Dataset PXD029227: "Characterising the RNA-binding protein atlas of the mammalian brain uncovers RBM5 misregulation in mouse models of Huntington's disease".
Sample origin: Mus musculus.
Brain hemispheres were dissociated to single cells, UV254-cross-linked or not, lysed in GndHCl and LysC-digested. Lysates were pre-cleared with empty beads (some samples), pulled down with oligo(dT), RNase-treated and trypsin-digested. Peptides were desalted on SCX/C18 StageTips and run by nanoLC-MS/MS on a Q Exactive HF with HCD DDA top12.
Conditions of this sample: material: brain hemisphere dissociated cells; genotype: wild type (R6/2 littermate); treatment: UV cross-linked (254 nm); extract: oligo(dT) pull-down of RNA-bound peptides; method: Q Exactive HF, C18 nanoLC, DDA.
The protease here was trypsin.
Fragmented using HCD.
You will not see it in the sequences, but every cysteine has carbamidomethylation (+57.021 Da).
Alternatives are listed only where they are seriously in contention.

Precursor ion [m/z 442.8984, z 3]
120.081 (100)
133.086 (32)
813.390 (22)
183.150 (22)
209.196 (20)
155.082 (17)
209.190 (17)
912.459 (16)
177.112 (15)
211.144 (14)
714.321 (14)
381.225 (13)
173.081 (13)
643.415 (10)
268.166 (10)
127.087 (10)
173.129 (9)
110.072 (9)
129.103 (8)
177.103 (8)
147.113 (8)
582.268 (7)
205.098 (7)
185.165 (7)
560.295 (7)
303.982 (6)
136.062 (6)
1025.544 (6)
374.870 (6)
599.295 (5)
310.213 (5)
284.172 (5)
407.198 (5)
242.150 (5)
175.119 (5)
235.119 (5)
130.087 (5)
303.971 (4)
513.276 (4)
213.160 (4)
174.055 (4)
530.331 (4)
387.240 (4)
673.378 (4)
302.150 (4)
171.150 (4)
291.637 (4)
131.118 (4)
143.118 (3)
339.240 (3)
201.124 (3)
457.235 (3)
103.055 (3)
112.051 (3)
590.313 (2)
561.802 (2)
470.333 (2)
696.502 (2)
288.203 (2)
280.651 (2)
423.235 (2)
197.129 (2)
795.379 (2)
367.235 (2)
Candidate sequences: {"FGPLVVDW[Dioxidation]PHK": "high"}
Modifications: dioxidation on W8
Calculated mass: 1325.6768 Da
Error: -2.6 ppm
Backbone bonds with an ion: 10 of 10
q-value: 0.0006
Stretches of unproven order: none
Fragment annotation: y1 at 147.11, y2 at 284.17, y3 at 381.23, y4 at 599.30, y5 at 714.32, y6 at 813.39, y6 2+ at 407.20, y7 at 912.46, y8 at 1025.54, y8 2+ at 513.28, y9 2+ at 561.80, y9 3+ at 374.87, y10 2+ at 590.31, b2 at 205.10, b3 at 302.15, y1-H2O at 129.10, y1-NH3 at 130.09, y4-NH3 at 582.27, y4-NH3 2+ at 291.64, y6-H2O at 795.38, a2 at 177.10, GP-CO internal at 127.09, GP internal at 155.08, PL-CO internal at 183.15, LV-CO internal at 185.17, PL internal at 211.14, LV internal at 213.16, PH internal at 235.12, GPL internal at 268.17, PLV internal at 310.21, GPLV internal at 367.24, immonium H at 110.07, immonium F at 120.08